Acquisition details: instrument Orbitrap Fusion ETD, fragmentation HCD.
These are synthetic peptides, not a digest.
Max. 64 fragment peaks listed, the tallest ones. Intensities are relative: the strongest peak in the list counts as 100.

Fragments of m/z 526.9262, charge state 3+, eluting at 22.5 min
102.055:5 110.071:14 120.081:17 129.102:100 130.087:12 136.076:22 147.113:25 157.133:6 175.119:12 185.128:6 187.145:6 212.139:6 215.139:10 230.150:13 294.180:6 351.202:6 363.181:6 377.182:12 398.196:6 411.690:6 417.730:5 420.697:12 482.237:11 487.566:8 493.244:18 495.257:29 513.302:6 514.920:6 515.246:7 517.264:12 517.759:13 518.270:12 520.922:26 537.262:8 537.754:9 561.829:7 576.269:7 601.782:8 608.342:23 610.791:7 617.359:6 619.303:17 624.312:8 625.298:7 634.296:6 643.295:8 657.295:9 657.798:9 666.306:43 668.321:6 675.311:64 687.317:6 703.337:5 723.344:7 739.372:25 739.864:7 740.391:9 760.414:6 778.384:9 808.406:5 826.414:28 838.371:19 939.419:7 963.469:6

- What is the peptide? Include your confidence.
  TKEEQHSMLGSGFK - very high

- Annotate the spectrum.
  129.102 -> y1-H2O; 675.311 -> y12++; 666.306 -> y12-H2O++; 495.257 -> y5; 826.414 -> y8; 520.922 -> precursor-H2O+++; 147.113 -> y1; 608.342 -> y6; 493.244 -> y13+++; 120.081 -> imm(F); 110.071 -> imm(H); 230.150 -> b2; 420.697 -> b7++; 130.087 -> y1-NH3; 377.182 -> b6++; 482.237 -> y9++; 537.754 -> y10-NH3++; 643.295 -> b12++; 537.262 -> y10-H2O++; 601.782 -> y11-H2O++; 515.246 -> internal-KEEQ; 610.791 -> y11++; 963.469 -> y9; 411.690 -> b7-H2O++; 294.180 -> y2; 634.296 -> b12-H2O++; 212.139 -> b2-H2O; 351.202 -> y3; 102.055 -> imm(E); 808.406 -> y8-H2O